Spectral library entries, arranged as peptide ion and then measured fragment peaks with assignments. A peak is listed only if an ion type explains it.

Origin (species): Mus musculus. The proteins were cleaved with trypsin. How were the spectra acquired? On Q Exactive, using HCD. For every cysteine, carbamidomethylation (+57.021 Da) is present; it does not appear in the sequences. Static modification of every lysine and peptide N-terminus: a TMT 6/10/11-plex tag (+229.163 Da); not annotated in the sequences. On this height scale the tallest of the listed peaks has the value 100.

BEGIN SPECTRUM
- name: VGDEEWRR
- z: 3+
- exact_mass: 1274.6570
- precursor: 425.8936
102.056:32 [Imm-E] 112.087:28 [Imm-R-17] 157.109:8 [y1-18]
158.093:9 [y1-17] 159.092:41 [Imm-W] 173.056:3 [GD internal]
175.119:92 [y1] 217.082:3 [DE-28 internal] 230.171:56 [whole tag]
245.077:3 [DE internal] 250.640:9 [y3-17(2+)] 259.154:65 [y3(2+)]
301.244:18 [a1] 314.194:15 [y2-17] 314.670:10 [y4-18(2+)]
323.675:15 [y4(2+)] 329.239:24 [b1] 343.189:9 [WR internal]
379.191:12 [y5-18(2+)] 386.261:28 [b2] 388.196:52 [y5(2+)]
437.196:7 [y6-17(2+)] 445.711:4 [y6(2+)] 454.219:2 [EWR-18 internal]
472.231:3 [EWR internal] 474.220:8 [y7(2+)] 500.273:19 [y3-17]
501.288:100 [b3] 517.300:3 [y3] 601.276:6 [EEWR internal]
602.335:5 [a4] 629.315:8 [y4-17] 630.330:23 [b4]
731.375:6 [a5] 758.360:4 [y5-17] 759.372:8 [b5]
END SPECTRUM
Match confidence: 0.99

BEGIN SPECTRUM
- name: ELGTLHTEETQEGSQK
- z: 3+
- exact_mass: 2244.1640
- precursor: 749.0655
101.072:3 [Imm-Q] 110.072:100 [Imm-H] 203.103:5 [TE-28 internal]
212.103:2 [TQ-18 internal] 213.087:5 [TE-18 internal] 221.104:8 [HT-18 internal]
230.114:4 [TQ internal] 230.171:47 [whole tag] 231.098:9 [TE internal]
239.114:8 [HT internal] 251.151:2 [LH internal] 331.219:6 [a1]
342.131:3 [TEE-18 internal] 359.213:18 [b1] 360.140:3 [TEE internal]
376.276:35 [y1] 440.759:23 [b6(2+)] 444.242:2 [y6-18(2+)]
444.302:3 [a2] 472.298:8 [b2] 482.277:28 [b7-18(2+)]
491.283:19 [b7(2+)] 504.335:13 [y2] 529.320:12 [b3]
546.799:15 [b8-18(2+)] 555.804:7 [b8(2+)] 591.367:13 [y3]
602.371:11 [a4] 611.319:6 [b9-18(2+)] 611.822:7 [b9-18(2+) isotope]
612.359:16 [b4-18] 620.325:10 [b9(2+)] 630.367:58 [b4]
648.389:44 [y4] 661.844:10 [b10-18(2+)] 670.853:3 [b10(2+)]
715.456:13 [a5] 725.441:17 [b5-18] 743.451:60 [b5]
759.421:7 [y5-18] 777.432:17 [y5] 852.516:5 [a6]
880.510:8 [b6] 887.482:3 [y6-18] 888.465:10 [y6-17]
905.491:6 [y6] 1006.539:9 [y7] 1135.583:3 [y8]
1264.626:2 [y9]
END SPECTRUM
Match confidence: 0.99

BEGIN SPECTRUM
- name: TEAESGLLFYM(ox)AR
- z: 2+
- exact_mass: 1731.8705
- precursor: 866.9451
136.076:5 [Imm-Y] 175.119:1 [y1] 230.170:100 [whole tag]
303.223:14 [a1] 331.218:21 [b1] 432.266:16 [a2]
442.251:2 [b2-18] 460.261:42 [b2] 503.304:5 [a3]
531.298:18 [b3] 632.345:8 [a4] 642.331:1 [b4-18]
660.340:23 [b4] 747.374:7 [b5] 857.935:4 [prec-18(2+)]
858.437:6 [prec-17(2+)] 969.489:11 [y8-17] 986.512:2 [y8]
1073.551:6 [y9] 1074.554:7 [y9 isotope] 1202.589:4 [y10]
1273.621:5 [y11] 1402.671:1 [y12] 1403.676:1 [y12 isotope]
END SPECTRUM
Match confidence: 0.99

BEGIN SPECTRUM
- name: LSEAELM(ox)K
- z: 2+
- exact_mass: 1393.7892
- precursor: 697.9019
102.056:2 [Imm-E] 230.171:100 [whole tag] 315.260:15 [a1]
343.255:22 [b1] 376.276:37 [y1] 402.292:3 [a2]
430.286:7 [b2] 459.313:16 [y2-64] 531.336:5 [a3]
559.331:13 [b3] 572.398:11 [y3-64] 602.372:2 [a4]
630.367:10 [b4] 665.903:96 [prec-64(2+)] 701.442:6 [y4-64]
731.417:5 [a5] 759.409:18 [b5] 772.478:8 [y5-64]
844.500:4 [a6] 872.494:10 [b6] 901.516:2 [y6-64]
955.535:5 [b7-64] 988.551:12 [y7-64]
END SPECTRUM
Match confidence: 0.99

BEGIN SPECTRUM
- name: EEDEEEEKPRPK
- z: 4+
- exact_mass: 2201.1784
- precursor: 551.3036
102.056:30 [Imm-E] 230.171:100 [whole tag] 237.168:6 [y2(2+)]
331.221:8 [a1] 355.232:6 [y4-17(2+)] 359.214:17 [b1]
361.919:36 [y5(3+)] 363.745:17 [y4(2+)] 376.277:17 [y1]
404.933:18 [y6(3+)] 447.947:15 [y7(3+)] 473.329:52 [y2]
488.257:8 [b2] 490.962:7 [y8(3+)] 491.295:9 [y8(3+) isotope]
533.976:11 [y9(3+)] 534.308:16 [y9(3+) isotope] 542.375:6 [y5(2+)]
547.050:5 [prec-17(4+)] 547.301:6 [prec-17(4+) isotope] 603.283:53 [b3]
704.330:6 [a4] 709.461:7 [y4-17] 732.326:19 [b4]
738.859:7 [b8(2+)] 739.360:7 [b8(2+) isotope] 833.380:7 [a5]
861.371:11 [b5] 990.406:9 [b6]
END SPECTRUM
Match confidence: 0.99